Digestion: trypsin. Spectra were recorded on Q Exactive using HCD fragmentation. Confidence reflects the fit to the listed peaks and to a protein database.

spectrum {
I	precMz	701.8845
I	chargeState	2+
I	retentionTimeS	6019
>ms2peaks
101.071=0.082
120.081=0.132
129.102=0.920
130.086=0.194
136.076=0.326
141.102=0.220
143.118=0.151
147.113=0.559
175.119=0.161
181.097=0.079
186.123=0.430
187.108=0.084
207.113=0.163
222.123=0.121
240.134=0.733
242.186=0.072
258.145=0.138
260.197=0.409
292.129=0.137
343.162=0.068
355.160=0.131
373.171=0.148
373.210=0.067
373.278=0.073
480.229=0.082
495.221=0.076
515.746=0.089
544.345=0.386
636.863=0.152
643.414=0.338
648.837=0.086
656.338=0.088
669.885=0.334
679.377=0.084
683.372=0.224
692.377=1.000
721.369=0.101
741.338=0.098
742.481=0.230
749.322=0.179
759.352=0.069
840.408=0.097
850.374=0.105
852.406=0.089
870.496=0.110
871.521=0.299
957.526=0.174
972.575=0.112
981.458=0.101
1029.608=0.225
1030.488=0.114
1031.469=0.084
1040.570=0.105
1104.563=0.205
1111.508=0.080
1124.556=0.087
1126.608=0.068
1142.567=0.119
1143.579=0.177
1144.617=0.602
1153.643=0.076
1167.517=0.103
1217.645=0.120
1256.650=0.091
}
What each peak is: 147.113 -> y1 +K, 260.197 -> y2 +L, 373.278 -> y3 +I, 870.496 -> y8, 957.526 -> y9 +S, 1104.563 -> y10 +M[Oxidation], 1217.645 -> y11 +L, 480.229 -> b8 2+, 1030.488 -> b9 +A, 515.746 -> b9 2+, 1143.579 -> b10 +I, 1256.650 -> b11 +L, 129.102 -> y1-H2O, 130.086 -> y1-NH3, 242.186 -> y2-H2O, 1040.570 -> y10-CH4SO, 1153.643 -> y11-CH4SO, 669.885 -> prec-CH4SO 2+
Potential peptides: {"K[Carbamidomethyl]LM[Oxidation]SPEAEAILK": "75%", "[Carbamidomethyl]-KLM[Oxidation]SPEAEAILK": "15%"}
Measured neutral mass: 1401.754 Da